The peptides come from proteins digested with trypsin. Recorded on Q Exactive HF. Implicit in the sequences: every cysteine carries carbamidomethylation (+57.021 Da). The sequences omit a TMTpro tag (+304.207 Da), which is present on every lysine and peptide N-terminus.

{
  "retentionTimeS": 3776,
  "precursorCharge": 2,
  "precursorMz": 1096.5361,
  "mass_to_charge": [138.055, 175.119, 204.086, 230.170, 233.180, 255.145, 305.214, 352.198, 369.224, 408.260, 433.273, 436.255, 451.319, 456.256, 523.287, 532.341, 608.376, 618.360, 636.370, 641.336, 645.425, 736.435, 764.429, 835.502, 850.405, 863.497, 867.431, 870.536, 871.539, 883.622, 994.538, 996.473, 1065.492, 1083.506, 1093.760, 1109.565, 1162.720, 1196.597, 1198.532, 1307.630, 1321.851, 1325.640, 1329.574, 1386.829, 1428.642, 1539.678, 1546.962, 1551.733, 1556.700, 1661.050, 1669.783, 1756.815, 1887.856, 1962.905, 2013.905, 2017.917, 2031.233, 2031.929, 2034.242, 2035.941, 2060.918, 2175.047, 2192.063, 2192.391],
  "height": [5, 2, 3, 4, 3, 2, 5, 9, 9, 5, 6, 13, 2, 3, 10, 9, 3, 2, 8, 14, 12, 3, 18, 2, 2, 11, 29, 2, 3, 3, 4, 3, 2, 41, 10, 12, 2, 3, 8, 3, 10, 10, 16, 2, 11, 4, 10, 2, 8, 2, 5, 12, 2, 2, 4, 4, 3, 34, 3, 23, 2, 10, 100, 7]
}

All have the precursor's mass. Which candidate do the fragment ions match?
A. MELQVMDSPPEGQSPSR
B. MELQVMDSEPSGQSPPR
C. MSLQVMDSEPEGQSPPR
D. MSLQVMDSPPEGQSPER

Answer: C (MSLQVMDSEPEGQSPPR).

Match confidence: almost certain, 99%
Interpreted peaks: 2192.063: prec, 1083.506: y10, 867.431: y8, 764.429: b4, 1329.574: y12, 641.336: y6, 436.255: b1, 1109.565: b7, 1756.815: y16, 1428.642: y13, 863.497: b5, 523.287: b2, 1325.640: b9, 369.224: y3, 352.198: y3-NH3, 1556.700: y14, 636.370: b3, 1198.532: y11, 305.214: intact tag, 408.260: a1, 1669.783: y15, 994.538: b6, 1539.678: y14-NH3, 608.376: a3, 736.435: a4, 456.256: y4, 996.473: y9, 1196.597: b8, 1307.630: b9-H2O, 850.405: y8-NH3, 1551.733: b11, 175.119: y1, 1065.492: y10-H2O, 255.145: y2-NH3, 618.360: b3-H2O, 835.502: a5